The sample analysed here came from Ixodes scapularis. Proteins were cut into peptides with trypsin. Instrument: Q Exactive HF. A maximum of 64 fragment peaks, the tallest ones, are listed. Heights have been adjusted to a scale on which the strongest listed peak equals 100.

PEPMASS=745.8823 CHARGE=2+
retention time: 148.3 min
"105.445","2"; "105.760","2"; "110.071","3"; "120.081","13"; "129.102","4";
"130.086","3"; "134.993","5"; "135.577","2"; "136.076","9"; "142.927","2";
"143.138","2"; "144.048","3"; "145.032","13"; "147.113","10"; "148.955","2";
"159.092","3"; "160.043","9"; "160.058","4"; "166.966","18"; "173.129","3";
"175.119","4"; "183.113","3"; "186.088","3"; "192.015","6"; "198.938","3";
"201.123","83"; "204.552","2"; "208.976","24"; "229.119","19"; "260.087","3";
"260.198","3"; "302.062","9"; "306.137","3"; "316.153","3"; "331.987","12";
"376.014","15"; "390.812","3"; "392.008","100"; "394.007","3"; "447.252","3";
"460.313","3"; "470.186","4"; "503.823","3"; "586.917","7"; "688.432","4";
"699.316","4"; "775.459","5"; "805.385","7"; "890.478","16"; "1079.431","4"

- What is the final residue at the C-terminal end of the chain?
  K (lysine).

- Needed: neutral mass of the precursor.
  The value is 1489.750 Da, the product of (m/z − 1.00728) and 2.

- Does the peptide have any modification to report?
  No modifications to list.

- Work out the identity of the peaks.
  y1-H2O (129.10) | y1-NH3 (130.09) | y1 (147.11) | a2 (201.12) | b2 (229.12) | internal-GDS (260.09) | y2 (260.20) | internal-DSL (316.15) | y4 (460.31) | b5-H2O (470.19) | y6 (688.43) | y7 (775.46) | y8 (890.48)

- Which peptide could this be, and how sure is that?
    DLGDSLDSVESLLK (0.99)

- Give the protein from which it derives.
  Spectrin alpha chain, putative (IscW_ISCW000012, B7P1U8), residues 502 to 515; the same sequence is also encoded elsewhere (other genes: 1).

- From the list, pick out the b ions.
  b2.

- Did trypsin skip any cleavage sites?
  No, none.

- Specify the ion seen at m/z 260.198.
  You are looking at y2 at m/z 260.198, which corresponds to the last 2 residues (LK), charge 1+.